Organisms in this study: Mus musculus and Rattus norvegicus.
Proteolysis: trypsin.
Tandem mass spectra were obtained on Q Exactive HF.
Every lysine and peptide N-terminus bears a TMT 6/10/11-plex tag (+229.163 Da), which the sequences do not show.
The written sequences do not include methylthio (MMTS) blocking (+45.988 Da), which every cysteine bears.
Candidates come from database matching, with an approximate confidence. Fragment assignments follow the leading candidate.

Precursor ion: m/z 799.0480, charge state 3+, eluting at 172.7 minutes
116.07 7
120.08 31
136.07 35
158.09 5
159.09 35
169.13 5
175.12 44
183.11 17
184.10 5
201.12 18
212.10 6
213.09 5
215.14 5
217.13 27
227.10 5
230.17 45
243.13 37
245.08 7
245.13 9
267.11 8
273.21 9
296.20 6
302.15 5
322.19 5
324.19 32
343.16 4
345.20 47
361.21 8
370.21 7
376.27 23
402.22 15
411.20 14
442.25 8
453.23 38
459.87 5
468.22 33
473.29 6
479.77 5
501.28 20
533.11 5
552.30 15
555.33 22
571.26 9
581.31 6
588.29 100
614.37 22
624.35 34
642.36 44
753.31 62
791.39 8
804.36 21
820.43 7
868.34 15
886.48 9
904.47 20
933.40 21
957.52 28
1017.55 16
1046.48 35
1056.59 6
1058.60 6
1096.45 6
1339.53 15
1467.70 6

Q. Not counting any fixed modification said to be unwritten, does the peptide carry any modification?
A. None.

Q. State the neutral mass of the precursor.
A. 2394.122 Da, i.e. (m/z − 1.00728) × 3.

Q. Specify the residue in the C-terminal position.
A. R (arginine).

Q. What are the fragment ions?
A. 120.08 [Imm-F], 158.09 [y(1)-17], 175.12 [y(1)], 230.17 [intact tag], 302.15 [int. PFG], 343.16 [int. VGGE], 345.20 [b(1)], 442.25 [b(2)], 555.33 [b(3)], 614.37 [a(4)], 624.35 [b(4)-18], 642.36 [b(4)], 753.31 [y(6)], 868.34 [y(7)], 886.48 [b(6)], 957.52 [b(7)], 1056.59 [b(8)], 1096.45 [y(9)], 1339.53 [y(12)]

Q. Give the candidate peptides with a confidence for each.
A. DPLSPFAVGGEDLDPFGCQR, probable

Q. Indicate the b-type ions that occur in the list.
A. b1, b2, b3, b4, b6, b7 and b8.

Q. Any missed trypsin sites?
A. None present.

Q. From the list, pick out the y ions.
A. y1, y6, y7, y9 and y12.

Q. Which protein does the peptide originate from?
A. Proteasome inhibitor PI31 subunit (Psmf1, Q5XIU5, Rattus norvegicus), residues 186 to 205.